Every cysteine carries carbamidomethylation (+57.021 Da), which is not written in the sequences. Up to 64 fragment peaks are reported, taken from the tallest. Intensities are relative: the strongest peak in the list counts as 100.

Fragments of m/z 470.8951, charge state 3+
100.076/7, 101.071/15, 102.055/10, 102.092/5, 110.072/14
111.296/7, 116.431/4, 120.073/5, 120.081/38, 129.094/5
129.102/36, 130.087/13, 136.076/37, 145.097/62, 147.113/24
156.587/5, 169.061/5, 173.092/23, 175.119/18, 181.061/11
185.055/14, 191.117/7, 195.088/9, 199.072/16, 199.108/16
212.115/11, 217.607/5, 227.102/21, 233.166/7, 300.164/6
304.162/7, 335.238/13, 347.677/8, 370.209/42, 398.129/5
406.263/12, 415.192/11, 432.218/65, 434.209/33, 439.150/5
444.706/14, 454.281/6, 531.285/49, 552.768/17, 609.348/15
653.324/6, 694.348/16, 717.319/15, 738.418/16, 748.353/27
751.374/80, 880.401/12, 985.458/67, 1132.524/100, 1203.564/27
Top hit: KSAM[+15.9949]PEGYVQER
How sure: 99%
Alternatives: none found
Modified residues: oxidation on M4 | Precursor error: +1.8 ppm | Share of listed intensity explained: 39% | Species: Aequorea victoria | Observed mass: 1409.663 Da | Residues whose order the peaks leave open: K1-M4, P5-E6
Identified fragments:
175.119	y1
304.162	y2
432.218	y3
531.285	y4
694.348	y5
347.677	y5(2+)
751.374	y6
434.209	b4
217.607	b4(2+)
717.319	b7
880.401	b8
415.192	y3-NH3
199.108	b2-NH3
370.209	b4-CH4SO
653.324	b7-CH4SO
101.071	immonium Q
102.055	immonium E
136.076	immonium Y

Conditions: Origin (species): Flavobacterium johnsoniae. The sample: strain: CJ1827 (streptomycin-resistant derivative of ATCC 17061); material: cell lysate; medium: Casitone Yeast Extract (CYE); extract: anti-GFP co-immunoprecipitation after DSSO cross-linking. Digestion was done with trypsin. Acquisition was done on Q Exactive Plus. Fragment peaks have been charge-reduced to 1+ wherever their charge could be determined.